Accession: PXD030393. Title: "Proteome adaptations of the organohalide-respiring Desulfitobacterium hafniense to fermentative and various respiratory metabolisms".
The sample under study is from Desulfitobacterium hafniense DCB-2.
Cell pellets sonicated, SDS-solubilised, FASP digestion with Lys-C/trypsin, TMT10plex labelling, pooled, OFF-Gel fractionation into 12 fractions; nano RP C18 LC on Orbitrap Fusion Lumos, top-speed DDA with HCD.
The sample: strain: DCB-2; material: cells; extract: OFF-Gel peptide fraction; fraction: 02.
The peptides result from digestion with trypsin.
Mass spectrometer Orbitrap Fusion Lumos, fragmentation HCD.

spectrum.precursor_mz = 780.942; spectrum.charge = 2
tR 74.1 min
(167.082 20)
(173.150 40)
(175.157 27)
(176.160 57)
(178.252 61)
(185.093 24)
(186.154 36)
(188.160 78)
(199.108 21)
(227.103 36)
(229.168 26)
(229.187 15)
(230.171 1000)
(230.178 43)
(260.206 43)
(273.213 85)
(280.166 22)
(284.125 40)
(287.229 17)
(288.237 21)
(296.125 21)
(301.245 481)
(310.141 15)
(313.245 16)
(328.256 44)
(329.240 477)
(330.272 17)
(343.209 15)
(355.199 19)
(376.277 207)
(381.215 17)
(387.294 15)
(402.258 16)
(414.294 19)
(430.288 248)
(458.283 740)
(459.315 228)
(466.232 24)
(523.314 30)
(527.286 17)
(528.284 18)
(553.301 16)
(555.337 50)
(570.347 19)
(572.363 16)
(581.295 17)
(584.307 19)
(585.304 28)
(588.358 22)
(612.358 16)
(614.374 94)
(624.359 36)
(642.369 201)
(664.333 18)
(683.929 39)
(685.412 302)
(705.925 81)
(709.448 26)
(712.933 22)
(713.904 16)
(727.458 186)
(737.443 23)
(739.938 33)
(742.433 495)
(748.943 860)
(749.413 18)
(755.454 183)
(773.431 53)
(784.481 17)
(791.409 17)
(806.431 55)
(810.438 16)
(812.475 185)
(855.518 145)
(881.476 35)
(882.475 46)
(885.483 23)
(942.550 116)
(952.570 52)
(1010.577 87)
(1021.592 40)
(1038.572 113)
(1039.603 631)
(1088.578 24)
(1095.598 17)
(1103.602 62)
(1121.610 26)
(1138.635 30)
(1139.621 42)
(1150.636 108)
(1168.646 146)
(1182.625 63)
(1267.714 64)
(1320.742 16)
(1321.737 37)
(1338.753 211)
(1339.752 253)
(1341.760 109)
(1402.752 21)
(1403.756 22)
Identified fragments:
376.28 y1
523.31 y2
749.41 y4
806.43 y5
1103.60 y8
329.24 b1
458.28 b2
555.34 b3
642.37 b4
755.45 b5
812.48 b6
1038.57 b8
459.32 y2-CH4SO
588.36 y3-CH4SO
685.41 y4-CH4SO
742.43 y5-CH4SO
855.52 y6-CH4SO
942.55 y7-CH4SO
1039.60 y8-CH4SO
1168.65 y9-CH4SO
624.36 b4-H2O
737.44 b5-H2O
1121.61 b9-CH4SO
301.25 a1
430.29 a2
614.37 a4
727.46 a5
784.48 a6
1010.58 a8
748.94 precursor-CH4SO++
284.13 int. GPE
355.20 int. PSLG
581.30 int. PSLGPE
230.17 tag ion
Likeliest peptide: [TMT6plex]-VEPSLGPEM[Oxidation]K[TMT6plex] [very high]
Modified residues: a TMT 6/10/11-plex tag on the N-terminus, oxidation on M9 and a TMT 6/10/11-plex tag on K10 | Calculated mass: 1559.8635 Da | Matched intensity: 75% | Backbone bonds with an ion: 8 of 9 | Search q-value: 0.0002 | Protein: Carbamoyl phosphate synthase large chain (carB, B8FT10) | Protein positions: 902-911 | Precursor neutral mass: 1559.869 Da